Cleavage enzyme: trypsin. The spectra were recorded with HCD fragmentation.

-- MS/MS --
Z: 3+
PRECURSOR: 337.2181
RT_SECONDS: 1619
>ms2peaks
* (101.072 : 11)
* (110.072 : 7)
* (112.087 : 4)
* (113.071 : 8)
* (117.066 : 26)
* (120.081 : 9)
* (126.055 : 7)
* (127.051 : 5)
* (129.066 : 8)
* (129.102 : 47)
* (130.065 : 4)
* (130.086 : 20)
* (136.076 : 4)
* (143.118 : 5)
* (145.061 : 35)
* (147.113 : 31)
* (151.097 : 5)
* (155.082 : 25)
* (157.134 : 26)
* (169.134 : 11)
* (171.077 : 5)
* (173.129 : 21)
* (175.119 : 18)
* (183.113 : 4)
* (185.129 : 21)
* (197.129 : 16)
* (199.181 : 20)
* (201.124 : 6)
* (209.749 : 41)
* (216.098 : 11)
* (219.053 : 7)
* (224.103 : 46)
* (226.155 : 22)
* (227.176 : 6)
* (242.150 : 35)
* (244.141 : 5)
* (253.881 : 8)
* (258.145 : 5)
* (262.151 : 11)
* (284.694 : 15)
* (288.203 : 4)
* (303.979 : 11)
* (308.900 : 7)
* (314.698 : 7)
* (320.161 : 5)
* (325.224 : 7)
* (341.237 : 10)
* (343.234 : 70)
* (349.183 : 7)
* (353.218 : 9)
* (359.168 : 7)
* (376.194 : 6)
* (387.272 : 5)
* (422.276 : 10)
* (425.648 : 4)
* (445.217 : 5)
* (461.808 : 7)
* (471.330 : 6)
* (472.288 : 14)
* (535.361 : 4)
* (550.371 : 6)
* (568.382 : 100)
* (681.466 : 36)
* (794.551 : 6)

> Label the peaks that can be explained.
{"y1 +K": 147.113, "y3 +PV": 343.234, "y4 +K": 471.330, "y5 +P": 568.382, "y5²⁺": 284.694, "y6 +L": 681.466, "y6²⁺": 341.237, "y7 +I": 794.551, "y9²⁺ +GA": 461.808, "b2 +SG": 145.061, "b3 +A": 216.098, "y1-H2O": 129.102, "y1-NH3": 130.086, "y3-H2O": 325.224, "b2-H2O": 127.051, "a2": 117.066, "internal GAI": 242.150, "internal PKPV": 422.276}

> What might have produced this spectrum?
SGAILPKPVK - 99%

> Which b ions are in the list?
b2 and b3.